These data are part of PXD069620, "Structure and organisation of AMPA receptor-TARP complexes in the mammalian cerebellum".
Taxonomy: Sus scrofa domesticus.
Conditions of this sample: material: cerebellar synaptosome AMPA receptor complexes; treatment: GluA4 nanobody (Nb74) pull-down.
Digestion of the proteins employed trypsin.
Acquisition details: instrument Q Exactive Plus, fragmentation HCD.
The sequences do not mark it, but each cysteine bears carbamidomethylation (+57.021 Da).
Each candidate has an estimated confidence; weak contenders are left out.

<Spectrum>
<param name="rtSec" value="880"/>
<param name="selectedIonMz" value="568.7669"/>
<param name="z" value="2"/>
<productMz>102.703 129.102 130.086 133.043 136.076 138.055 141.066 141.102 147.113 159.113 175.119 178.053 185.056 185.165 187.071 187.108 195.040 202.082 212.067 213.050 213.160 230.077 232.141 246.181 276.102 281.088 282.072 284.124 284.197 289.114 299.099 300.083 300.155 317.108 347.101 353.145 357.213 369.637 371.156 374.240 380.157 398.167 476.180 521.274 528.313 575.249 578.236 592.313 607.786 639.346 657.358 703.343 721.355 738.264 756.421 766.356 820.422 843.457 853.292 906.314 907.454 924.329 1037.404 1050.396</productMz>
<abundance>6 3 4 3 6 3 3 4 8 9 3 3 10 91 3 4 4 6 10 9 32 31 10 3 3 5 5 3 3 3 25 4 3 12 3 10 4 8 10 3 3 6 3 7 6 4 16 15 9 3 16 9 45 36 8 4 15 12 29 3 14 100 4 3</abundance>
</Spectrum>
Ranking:
* DNSVEAM[Oxidation]QVK, almost certain
Mods: oxidation on M7 | Calculated monoisotopic mass: 1135.5179 Da | Precursor mass error: +1.2 ppm | Backbone bonds with an ion: 8 of 9 | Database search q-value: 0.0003 | Neutral mass: 1135.519 Da | Order taken from the database: D1-N2
Fragment assignments: 147.113: y1, 246.181: y2, 374.240: y3, 521.274: y4, 592.313: y5, 721.355: y6, 820.422: y7, 907.454: y8, 230.077: b2, 317.108: b3, 129.102: y1-H2O, 130.086: y1-NH3, 357.213: y3-NH3, 528.313: y5-CH4SO, 657.358: y6-CH4SO, 703.343: y6-H2O, 756.421: y7-CH4SO, 843.457: y8-CH4SO, 212.067: b2-H2O, 213.050: b2-NH3, 299.099: b3-H2O, 300.083: b3-NH3, 398.167: b4-H2O, 202.082: a2, 289.114: a3, 300.155: int(VEA), 476.180: int(EAM[Oxidation]Q)